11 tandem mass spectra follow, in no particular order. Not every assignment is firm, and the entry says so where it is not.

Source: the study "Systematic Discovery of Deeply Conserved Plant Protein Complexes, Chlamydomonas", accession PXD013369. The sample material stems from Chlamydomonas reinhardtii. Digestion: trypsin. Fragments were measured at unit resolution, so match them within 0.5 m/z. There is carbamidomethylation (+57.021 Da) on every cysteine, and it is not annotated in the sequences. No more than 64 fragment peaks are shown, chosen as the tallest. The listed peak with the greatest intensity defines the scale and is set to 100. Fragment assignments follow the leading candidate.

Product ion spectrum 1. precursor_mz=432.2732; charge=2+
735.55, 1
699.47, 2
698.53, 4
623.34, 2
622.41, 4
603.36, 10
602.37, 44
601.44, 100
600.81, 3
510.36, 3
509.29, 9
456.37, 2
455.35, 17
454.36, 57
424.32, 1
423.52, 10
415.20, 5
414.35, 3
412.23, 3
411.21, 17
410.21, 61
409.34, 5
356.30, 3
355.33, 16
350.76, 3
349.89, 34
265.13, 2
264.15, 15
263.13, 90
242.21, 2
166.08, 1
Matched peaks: {"242.21": "b2", "355.33": "b3", "356.30": "b3 M+1", "423.52": "prec-H2O++", "509.29": "y4", "510.36": "y4 M+1", "622.41": "y5", "623.34": "y5 M+1"}
Sequence: KLLKSM[Oxidation]K (low)

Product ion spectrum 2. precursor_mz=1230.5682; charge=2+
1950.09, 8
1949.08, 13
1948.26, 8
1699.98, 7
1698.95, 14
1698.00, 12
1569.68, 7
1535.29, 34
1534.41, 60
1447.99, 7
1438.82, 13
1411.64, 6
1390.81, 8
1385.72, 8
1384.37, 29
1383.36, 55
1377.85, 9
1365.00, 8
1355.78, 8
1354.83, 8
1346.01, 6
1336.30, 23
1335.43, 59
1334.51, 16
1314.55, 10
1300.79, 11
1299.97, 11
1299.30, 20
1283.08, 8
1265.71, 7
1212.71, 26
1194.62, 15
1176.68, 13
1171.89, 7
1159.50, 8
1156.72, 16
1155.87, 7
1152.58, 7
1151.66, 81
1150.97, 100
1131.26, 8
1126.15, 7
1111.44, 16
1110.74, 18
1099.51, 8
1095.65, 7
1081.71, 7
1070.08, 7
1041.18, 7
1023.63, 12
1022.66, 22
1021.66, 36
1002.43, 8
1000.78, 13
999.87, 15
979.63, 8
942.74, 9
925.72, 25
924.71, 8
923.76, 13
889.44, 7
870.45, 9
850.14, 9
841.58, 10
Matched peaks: none
Sequence: not identified

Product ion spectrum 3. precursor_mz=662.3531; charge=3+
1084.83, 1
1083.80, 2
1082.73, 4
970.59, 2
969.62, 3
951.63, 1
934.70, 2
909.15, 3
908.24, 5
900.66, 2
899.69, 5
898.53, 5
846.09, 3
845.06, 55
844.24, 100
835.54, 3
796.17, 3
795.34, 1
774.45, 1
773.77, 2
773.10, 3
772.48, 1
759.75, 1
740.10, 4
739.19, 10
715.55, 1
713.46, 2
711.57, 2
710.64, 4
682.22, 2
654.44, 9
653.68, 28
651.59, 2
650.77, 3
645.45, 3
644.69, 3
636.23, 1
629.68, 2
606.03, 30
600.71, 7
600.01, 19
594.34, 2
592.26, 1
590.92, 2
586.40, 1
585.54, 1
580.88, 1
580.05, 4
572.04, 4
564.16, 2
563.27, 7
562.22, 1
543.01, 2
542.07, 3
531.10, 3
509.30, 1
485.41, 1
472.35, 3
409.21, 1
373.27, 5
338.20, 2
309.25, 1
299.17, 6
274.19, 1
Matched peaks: {"299.17": "b3", "606.03": "y17+++", "710.64": "y13++", "713.46": "y6-NH3", "739.19": "y14++", "844.24": "y16++", "908.24": "y17++"}
Sequence: VAQPLGGYDSGLPKELNAR (fairly high)

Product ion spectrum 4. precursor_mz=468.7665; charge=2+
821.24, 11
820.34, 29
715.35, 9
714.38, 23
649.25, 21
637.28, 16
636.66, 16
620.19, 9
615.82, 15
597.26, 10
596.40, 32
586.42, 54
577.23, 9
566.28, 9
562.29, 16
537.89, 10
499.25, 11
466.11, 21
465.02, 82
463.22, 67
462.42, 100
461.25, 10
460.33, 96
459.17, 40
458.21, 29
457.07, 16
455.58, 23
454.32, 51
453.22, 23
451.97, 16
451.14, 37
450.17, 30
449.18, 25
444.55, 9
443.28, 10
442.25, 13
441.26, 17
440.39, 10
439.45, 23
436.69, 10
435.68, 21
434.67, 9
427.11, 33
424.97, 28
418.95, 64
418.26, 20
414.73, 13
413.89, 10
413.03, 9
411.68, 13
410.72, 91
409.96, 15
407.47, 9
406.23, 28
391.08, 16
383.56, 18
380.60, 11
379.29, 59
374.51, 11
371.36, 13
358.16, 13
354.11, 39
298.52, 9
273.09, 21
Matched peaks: none
Sequence: not identified

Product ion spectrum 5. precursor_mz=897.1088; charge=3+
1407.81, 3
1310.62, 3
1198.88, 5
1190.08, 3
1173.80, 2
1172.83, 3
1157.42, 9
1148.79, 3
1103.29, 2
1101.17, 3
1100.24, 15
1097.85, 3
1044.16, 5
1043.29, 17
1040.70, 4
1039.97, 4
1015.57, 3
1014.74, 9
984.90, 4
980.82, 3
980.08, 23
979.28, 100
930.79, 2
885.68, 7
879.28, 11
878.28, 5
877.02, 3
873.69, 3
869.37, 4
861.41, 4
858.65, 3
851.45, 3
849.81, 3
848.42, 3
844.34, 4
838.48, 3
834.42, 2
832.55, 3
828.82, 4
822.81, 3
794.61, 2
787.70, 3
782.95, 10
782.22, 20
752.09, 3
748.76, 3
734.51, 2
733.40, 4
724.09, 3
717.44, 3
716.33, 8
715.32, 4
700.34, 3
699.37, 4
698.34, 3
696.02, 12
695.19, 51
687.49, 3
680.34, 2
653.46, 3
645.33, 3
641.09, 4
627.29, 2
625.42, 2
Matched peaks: {"695.19": "y15++", "716.33": "b8-NH3", "717.44": "b8-NH3 M+1", "733.40": "b8", "734.51": "b8 M+1", "869.37": "b10-H2O", "979.28": "y23++", "1014.74": "y24++", "1043.29": "y25++", "1100.24": "y26++", "1157.42": "y27++"}
Sequence: AASFNNGAPGSAAAGGAAGAAGARPSVADFK (fairly high)

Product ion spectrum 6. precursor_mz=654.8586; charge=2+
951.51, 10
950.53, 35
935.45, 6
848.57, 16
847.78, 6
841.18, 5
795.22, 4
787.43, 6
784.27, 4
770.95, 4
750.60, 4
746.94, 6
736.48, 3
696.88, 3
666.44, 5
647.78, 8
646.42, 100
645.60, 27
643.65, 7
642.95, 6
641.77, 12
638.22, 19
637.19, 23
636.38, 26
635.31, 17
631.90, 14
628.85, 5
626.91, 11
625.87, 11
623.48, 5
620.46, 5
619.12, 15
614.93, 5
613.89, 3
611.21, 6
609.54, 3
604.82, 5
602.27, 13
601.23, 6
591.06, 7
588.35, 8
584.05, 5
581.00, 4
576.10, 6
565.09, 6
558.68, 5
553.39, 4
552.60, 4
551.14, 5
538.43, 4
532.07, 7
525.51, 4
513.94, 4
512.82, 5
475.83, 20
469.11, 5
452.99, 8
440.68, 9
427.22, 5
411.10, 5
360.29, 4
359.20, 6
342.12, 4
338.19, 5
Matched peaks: {"342.12": "b3-NH3", "359.20": "b3", "475.83": "y10++", "848.57": "b9-H2O", "950.53": "y10", "951.51": "y10 M+1"}
Sequence: QMVPPGQAGKPAK (very low)

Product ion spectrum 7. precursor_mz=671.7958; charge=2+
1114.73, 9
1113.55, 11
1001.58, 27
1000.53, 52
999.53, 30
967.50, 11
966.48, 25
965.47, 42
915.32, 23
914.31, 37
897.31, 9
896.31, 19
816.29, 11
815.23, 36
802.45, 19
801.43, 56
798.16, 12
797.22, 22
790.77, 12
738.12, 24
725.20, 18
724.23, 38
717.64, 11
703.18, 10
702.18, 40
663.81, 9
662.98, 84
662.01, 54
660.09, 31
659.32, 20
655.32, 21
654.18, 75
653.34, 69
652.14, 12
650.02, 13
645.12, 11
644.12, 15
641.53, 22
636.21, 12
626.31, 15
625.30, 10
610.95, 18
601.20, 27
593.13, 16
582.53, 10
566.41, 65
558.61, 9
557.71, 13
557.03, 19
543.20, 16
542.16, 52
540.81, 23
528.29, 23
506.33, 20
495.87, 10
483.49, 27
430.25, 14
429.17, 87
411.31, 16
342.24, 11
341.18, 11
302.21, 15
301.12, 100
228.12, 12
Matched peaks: none
Sequence: unknown

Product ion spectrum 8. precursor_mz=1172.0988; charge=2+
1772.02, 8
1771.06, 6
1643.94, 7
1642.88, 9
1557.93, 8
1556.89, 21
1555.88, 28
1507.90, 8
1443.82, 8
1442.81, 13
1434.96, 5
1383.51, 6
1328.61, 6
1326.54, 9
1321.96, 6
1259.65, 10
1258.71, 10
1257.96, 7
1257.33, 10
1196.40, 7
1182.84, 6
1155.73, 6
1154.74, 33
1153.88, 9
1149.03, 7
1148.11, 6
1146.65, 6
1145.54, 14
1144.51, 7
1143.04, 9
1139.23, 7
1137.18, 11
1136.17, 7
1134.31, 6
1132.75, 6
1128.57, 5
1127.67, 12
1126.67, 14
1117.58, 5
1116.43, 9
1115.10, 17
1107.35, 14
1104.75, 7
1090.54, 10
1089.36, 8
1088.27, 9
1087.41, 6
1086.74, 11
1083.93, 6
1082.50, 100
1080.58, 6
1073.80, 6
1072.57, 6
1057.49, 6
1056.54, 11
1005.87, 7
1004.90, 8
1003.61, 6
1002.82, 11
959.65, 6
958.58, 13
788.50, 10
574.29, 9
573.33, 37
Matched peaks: {"573.33": "y7", "574.29": "y7 M+1", "788.50": "y9", "958.58": "y11", "959.65": "y11 M+1", "1056.54": "b10-NH3", "1057.49": "b10-NH3 M+1", "1086.74": "y12", "1126.67": "b11-H2O", "1144.51": "b11", "1442.81": "b14", "1443.82": "b14 M+1", "1555.88": "b15", "1556.89": "b15 M+1", "1642.88": "b16", "1643.94": "b16 M+1", "1771.06": "b17", "1772.02": "b17 M+1"}
Sequence: [Acetyl]-ASNTAWVLSTALQGLSQPGGTGGK (fairly high)

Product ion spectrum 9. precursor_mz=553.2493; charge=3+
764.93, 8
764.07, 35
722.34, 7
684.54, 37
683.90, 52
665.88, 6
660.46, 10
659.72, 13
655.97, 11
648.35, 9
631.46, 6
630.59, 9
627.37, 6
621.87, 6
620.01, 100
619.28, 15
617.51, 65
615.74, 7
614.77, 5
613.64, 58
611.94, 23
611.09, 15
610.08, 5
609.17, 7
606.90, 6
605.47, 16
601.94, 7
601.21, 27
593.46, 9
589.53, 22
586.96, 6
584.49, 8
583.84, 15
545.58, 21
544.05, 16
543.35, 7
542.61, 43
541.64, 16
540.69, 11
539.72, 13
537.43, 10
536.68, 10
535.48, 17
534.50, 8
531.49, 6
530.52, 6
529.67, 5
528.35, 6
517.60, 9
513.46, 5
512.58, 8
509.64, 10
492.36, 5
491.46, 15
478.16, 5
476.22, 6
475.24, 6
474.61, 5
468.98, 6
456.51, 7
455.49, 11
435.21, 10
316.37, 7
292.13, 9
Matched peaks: {"292.13": "b2", "583.84": "y10++", "619.28": "y11++", "627.37": "y4", "683.90": "y12++", "764.07": "y13++"}
Sequence: MCEAAASRPGEHWR (medium)

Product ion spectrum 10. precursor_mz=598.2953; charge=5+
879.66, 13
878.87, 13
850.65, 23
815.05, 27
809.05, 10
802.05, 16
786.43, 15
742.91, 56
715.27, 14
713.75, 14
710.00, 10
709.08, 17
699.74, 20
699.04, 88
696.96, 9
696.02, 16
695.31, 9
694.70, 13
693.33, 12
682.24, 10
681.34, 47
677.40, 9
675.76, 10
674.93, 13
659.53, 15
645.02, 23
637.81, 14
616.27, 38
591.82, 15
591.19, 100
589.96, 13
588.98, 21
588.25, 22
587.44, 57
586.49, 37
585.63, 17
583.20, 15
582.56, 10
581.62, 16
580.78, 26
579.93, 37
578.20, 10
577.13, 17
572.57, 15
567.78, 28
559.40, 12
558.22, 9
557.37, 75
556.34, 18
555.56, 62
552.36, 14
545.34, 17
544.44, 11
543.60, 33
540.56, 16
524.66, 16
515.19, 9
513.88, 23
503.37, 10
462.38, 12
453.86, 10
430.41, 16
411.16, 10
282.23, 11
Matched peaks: {"282.23": "b5++", "543.60": "b15+++", "586.49": "b17+++", "587.44": "b10++", "616.27": "y14++", "645.02": "y15++", "709.08": "y17++", "786.43": "b14++", "802.05": "y19++", "815.05": "b15++", "850.65": "b16++ or y20-H2O++", "878.87": "b17++"}
Sequence: HGRPDQTRPQPDGEGAGPSGSGSGKGQGGKK (fairly high)

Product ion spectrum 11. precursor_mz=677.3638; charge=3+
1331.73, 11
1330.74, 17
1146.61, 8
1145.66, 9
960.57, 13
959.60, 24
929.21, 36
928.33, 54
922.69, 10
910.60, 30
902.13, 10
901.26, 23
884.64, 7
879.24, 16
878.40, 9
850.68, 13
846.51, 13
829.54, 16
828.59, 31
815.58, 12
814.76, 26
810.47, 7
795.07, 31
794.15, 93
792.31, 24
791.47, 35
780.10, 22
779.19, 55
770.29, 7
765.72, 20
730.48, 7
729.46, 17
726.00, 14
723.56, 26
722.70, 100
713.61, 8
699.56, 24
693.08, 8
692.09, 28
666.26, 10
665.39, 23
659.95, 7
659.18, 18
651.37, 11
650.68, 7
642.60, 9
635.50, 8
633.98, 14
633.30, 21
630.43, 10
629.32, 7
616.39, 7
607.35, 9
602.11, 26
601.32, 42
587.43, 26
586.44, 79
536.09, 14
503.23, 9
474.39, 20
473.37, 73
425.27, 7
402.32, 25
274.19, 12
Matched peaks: {"274.19": "y2", "402.32": "y3", "473.37": "y4", "474.39": "y4 M+1", "536.09": "y10++", "586.44": "y5", "587.43": "y5 M+1", "601.32": "y11++", "616.39": "b7", "699.56": "y6", "713.61": "b15-H2O++", "722.70": "b15++", "729.46": "b8", "730.48": "b8 M+1", "779.19": "b16++", "814.76": "b17++", "828.59": "b9", "829.54": "b9 M+1", "878.40": "b18++", "884.64": "y8", "928.33": "b19++", "959.60": "b10", "960.57": "b10 M+1", "1145.66": "b12", "1330.74": "b14", "1331.73": "b14 M+1"}
Sequence: VSGGLDSLVMGEGQILAQVR selected as M+1 (fairly high)